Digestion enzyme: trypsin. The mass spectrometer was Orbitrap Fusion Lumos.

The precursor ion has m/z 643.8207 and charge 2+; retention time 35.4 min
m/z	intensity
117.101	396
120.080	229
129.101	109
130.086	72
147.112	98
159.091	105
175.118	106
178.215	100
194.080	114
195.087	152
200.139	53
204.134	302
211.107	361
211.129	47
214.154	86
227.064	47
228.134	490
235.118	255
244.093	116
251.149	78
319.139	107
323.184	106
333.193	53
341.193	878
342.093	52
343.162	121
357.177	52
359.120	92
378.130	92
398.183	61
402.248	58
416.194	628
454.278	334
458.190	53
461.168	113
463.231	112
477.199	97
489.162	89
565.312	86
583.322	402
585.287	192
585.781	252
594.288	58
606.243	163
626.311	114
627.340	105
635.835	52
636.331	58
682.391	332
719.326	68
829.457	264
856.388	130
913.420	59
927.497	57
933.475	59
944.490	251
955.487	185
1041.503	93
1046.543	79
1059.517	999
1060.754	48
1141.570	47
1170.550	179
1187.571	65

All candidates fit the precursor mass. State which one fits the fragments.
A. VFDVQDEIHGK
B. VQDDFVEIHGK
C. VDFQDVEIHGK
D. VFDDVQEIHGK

B, peptide VQDDFVEIHGK. In terms of matched b and y ions, the counts are 7 for A, 14 for B, 8 for C and 8 for D.

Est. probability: 0.99
Annotated peaks:
mz,ion
120.08,imm. F
129.10,y1-H2O
130.09,y1-NH3
147.11,y1
195.09,int(HG)
200.14,a2
204.13,y2
211.11,b2-NH3
228.13,b2
244.09,int(QD)
251.15,int(IH)
323.18,y3-H2O
341.19,y3
343.16,b3
359.12,int(QDD)
378.13,int(DDF)
454.28,y4
458.19,b4
477.20,int(DDFV)
565.31,y5-H2O
583.32,y5
585.29,y10-H2O²⁺
585.78,y10-NH3²⁺
594.29,y10²⁺
682.39,y6
829.46,y7
944.49,y8
1041.50,y9-H2O
1059.52,y9
1170.55,y10-NH3
1187.57,y10